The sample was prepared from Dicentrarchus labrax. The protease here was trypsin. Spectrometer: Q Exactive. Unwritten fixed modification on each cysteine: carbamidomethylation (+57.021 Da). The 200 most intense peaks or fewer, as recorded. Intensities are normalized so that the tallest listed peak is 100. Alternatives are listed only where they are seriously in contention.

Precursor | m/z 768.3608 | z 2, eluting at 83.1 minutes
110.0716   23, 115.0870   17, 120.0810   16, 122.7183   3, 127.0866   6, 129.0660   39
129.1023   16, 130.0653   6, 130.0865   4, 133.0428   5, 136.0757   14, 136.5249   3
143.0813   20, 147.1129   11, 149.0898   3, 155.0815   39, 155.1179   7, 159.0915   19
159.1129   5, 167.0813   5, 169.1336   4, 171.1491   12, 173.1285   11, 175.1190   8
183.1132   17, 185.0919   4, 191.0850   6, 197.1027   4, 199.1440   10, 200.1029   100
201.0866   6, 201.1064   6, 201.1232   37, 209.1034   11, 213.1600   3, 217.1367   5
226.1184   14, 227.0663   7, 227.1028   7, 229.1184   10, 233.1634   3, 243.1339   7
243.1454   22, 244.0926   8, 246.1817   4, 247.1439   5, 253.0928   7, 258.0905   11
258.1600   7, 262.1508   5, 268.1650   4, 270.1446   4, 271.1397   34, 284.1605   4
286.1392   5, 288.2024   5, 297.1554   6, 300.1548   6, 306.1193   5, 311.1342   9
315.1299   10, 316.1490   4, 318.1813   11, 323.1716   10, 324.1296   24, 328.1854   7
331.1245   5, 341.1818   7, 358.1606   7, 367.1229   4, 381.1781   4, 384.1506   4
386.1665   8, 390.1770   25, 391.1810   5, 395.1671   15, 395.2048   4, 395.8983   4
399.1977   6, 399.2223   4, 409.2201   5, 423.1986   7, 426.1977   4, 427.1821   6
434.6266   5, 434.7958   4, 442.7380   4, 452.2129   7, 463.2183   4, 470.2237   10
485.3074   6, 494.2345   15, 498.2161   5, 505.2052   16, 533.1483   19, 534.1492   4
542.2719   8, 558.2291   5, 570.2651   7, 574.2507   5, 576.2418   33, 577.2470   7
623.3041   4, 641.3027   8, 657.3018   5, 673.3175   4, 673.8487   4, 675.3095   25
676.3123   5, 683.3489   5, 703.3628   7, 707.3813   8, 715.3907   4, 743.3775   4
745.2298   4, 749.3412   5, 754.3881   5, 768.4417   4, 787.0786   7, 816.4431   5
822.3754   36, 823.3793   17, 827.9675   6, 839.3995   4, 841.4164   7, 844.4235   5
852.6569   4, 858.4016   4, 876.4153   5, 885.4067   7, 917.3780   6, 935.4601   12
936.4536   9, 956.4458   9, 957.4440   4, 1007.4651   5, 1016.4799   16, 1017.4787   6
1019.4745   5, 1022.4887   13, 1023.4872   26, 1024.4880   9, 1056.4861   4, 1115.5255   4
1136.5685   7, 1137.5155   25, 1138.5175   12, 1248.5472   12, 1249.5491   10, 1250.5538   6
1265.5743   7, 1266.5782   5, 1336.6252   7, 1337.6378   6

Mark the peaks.
m/z 390.1770: y3
m/z 505.2052: y4
m/z 576.2418: y5
m/z 675.3095: y6
m/z 822.3754: y7
m/z 935.4601: y8
m/z 1022.4887: y9
m/z 1137.5155: y10
m/z 1265.5743: y11
m/z 1336.6252: y12
m/z 129.0660: b2
m/z 200.1029: b3
m/z 271.1397: b4
m/z 399.1977: b5
m/z 558.2291: y5-H2O
m/z 657.3018: y6-H2O
m/z 1248.5472: y11-NH3
m/z 243.1454: a4
m/z 286.1392: int VAD
m/z 315.1299: int AQD
m/z 316.1490: int DSL
m/z 318.1813: int FVA
m/z 324.1296: int ADH
m/z 331.1245: int QDS
m/z 386.1665: int AAQD
m/z 395.1671: int ADHA
m/z 423.1986: int VADH
m/z 463.2183: int DSLF
m/z 110.0716: Imm-H
m/z 120.0810: Imm-F
m/z 136.0757: Imm-Y
m/z 201.1064: b3 isotope
m/z 391.1810: y3 isotope
m/z 577.2470: y5 isotope
m/z 676.3123: y6 isotope
m/z 823.3793: y7 isotope
m/z 1138.5175: y10 isotope
m/z 1249.5491: y11-NH3 isotope
m/z 1250.5538: y11-NH3 2nd isotope
m/z 1266.5782: y11 isotope
m/z 1337.6378: y12 isotope

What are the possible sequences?
GAAAQDSLFVADHAY - almost certain
Probably co-isolated: VVEALSNDGQLFSR/2 at m/z 767.89, with y1 175.1190, b2 199.1440, y2 262.1508, b3 328.1854, b4 399.2223, y3 409.2201, y6 707.3813, y8 936.4536, y9 1023.4872, y10 1136.5685